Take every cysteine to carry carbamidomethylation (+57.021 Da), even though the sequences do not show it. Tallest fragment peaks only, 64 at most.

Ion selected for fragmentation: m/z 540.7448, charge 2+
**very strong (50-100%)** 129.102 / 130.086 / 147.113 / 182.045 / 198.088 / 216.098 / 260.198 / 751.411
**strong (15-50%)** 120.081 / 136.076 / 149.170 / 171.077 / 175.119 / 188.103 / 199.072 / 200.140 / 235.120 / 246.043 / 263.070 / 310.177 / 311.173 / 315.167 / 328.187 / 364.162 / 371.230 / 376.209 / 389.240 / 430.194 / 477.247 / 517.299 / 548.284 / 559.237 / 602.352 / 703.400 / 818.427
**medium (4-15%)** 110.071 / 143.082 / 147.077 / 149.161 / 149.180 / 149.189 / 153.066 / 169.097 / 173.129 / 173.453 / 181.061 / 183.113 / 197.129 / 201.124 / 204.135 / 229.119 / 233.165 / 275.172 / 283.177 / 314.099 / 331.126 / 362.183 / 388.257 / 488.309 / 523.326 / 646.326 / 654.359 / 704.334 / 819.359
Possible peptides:
  DM(+15.99)DTNVEIK (90%)
PTMs: oxidation on M2 | Chemical formula: C43H73N11O19S | Bond coverage: 7 of 8 | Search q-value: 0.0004 | Source protein: Endonuclease GajA/Old nuclease/RecF-like AAA domain-containing protein (HMPREF0397_1965, D5RFI0) | Taxon: Fusobacterium nucleatum | Residues the ladder does not order: D1-M2
Interpreted peaks: y1 (147.113) | y2 (260.198) | y3 (389.240) | y4 (488.309) | y5 (602.352) | y6 (703.400) | y7 (818.427) | b2 (263.070) | y1-H2O (129.102) | y1-NH3 (130.086) | y3-H2O (371.230) | b2-CH4SO (199.072) | b3-CH4SO (314.099) | internal-TNV (315.167) | internal-DTN (331.126) | internal-DTNV (430.194)

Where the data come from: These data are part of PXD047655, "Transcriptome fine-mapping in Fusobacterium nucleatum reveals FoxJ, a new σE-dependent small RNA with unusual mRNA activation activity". Source organism: Fusobacterium nucleatum subsp. nucleatum ATCC 23726. The sample: strain: ATCC 23726; material: cells; genome: NZ_CP028109.1. Enzyme: trypsin. Measured on Orbitrap Fusion (HCD).